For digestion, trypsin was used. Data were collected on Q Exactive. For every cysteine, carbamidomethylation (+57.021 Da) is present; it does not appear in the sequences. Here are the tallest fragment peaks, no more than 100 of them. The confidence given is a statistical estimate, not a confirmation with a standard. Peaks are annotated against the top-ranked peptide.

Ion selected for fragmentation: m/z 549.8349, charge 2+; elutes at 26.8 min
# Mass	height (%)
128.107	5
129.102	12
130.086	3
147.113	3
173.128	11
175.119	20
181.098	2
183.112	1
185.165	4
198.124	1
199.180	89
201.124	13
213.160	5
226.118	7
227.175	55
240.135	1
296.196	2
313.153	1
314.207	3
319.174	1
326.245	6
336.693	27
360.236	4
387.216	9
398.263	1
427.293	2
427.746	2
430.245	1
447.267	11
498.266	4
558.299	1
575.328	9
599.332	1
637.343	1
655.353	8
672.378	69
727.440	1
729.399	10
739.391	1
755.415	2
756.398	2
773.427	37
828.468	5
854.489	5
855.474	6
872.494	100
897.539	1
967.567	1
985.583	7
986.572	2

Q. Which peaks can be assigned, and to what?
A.
175.119 y1 +R
360.236 y3 +GK
447.267 y4 +S
575.328 y5 +Q
672.378 y6 +P
336.693 y6 2+
773.427 y7 +T
387.216 y7 2+
872.494 y8 +V
985.583 y9 +I
227.175 b2 +II
326.245 b3 +V
427.293 b4 +T
430.245 y4-NH3
558.299 y5-NH3
655.353 y6-NH3
755.415 y7-H2O
756.398 y7-NH3
854.489 y8-H2O
855.474 y8-NH3
427.746 y8-H2O 2+
967.567 y9-H2O
199.180 a2
173.128 int(VT-CO)
183.112 int(VT-H2O)
185.165 int(IV-CO)
198.124 int(PQ-CO)
201.124 int(VT)
213.160 int(IV)
226.118 int(PQ)
296.196 int(IVT-H2O)
313.153 int(PQS)
314.207 int(IVT)
498.266 int(PQSGK)

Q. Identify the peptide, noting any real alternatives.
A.
1. IIVTPQSGKR (0.99)

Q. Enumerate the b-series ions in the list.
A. b2, b3 and b4.

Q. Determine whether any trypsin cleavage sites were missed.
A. Yes, 1: after K9.

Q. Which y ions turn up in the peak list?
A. y1, y3, y4, y5, y6, y7, y8 and y9.

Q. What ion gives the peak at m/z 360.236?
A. The ion observed at m/z 360.236 is y3. It represents the last 3 residues (GKR), charge 1+.